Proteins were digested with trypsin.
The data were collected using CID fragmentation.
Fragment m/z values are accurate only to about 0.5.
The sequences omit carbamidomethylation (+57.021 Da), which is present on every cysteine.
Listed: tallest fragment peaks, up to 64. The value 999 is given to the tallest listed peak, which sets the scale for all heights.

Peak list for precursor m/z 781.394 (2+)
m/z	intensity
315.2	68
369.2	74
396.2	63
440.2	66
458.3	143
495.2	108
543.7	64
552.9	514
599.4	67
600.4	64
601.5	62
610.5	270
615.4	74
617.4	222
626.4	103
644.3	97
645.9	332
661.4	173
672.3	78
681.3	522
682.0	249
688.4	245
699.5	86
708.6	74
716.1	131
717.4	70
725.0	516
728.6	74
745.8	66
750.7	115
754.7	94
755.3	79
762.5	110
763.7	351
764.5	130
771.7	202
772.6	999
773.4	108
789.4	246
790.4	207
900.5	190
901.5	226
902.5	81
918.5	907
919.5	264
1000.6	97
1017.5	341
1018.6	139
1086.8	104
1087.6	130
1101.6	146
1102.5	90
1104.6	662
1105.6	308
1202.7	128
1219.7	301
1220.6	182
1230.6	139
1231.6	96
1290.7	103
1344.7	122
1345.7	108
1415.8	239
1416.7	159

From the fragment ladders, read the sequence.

For the precursor at m/z 781.394 in charge state 2+, the neutral mass is 1560.773 Da.

For the y series, read from the C-terminus and start from water plus a proton (19.018):
y 617.4: +598.4 = a gap that this step does not resolve
y 688.4: +71.0 = A
y 789.4: +101.0 = T
y 918.5: +129.1 = E
y 1017.5: +99.0 = V
y 1104.6: +87.1 = S
y 1219.7: +115.1 = D
y 1290.7: +71.0 = A
Remainder from the last y ion to MH+: 271.1 = maybe D + R; order not shown

Beginning at a proton (1.007), read the b ions from the N-terminus:
b 458.3: +457.3 = a gap that this step does not resolve
b 644.3: +186.0 = maybe W, or A + D, or E + G, or S + V; order not shown
b 1101.6: +457.3 = a gap that this step does not resolve
b 1230.6: +129.0 = E
b 1344.7: +114.1 = N
b 1415.8: +71.1 = A
What is left from the last b ion to MH+ less water: 128.0 = K/Q

Between the cleavages of b 1101.6 and y 617.4, by the precursor mass: 156.2 = R

Partial sequence: (271.1 Da)ADSVETARENA(K/Q).

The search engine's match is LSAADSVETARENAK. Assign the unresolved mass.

Gap 271.1 -> LSA (271.153)
The whole peptide comes to 1560.774 Da, against 1560.773 measured.

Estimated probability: 99%
Fragment ions: 440.2 [b5-H2O], 458.3 [b5], 543.7 [y10-H2O++], 552.9 [y10++], 599.4 [y5-H2O], 610.5 [y11++], 617.4 [y5], 626.4 [b7-H2O], 644.3 [b7], 645.9 [y12++], 672.3 [y13-H2O++], 681.3 [y13++], 688.4 [y6], 725.0 [y14++], 755.3 [b8-H2O], 772.6 [precursor-H2O++], 789.4 [y7], 900.5 [y8-H2O], 901.5 [y8-NH3], 902.5 [y8-NH3 isotope], 918.5 [y8], 919.5 [y8 isotope], 1000.6 [y9-NH3], 1017.5 [y9], 1018.6 [y9 isotope], 1087.6 [y10-NH3], 1101.6 [b11], 1102.5 [b11 isotope], 1104.6 [y10], 1105.6 [y10 isotope], 1202.7 [a12 or y11-NH3], 1219.7 [y11], 1220.6 [y11 isotope], 1230.6 [b12], 1231.6 [b12 isotope], 1290.7 [y12], 1344.7 [b13], 1345.7 [b13 isotope], 1415.8 [b14], 1416.7 [b14 isotope]